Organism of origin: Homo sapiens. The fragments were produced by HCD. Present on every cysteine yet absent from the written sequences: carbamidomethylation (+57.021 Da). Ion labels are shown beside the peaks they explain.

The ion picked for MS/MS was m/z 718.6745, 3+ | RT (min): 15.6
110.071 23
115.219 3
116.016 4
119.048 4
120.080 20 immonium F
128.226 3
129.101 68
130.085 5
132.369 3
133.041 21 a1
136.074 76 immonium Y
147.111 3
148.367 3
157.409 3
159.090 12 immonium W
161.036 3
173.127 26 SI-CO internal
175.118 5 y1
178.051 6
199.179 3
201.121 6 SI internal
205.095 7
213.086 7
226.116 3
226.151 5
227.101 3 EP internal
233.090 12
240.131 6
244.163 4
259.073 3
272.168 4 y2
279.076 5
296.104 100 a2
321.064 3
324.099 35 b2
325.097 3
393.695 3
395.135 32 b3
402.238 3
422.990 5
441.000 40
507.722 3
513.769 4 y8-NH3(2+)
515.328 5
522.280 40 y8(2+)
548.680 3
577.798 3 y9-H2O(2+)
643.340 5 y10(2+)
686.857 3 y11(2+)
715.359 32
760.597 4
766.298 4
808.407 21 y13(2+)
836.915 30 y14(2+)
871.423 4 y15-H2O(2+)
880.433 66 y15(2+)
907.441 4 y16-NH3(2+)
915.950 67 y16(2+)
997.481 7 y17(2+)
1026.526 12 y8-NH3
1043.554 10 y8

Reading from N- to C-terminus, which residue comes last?
R, arginine.

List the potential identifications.
CYASGWGSIEPEEFLRPR, probability 0.99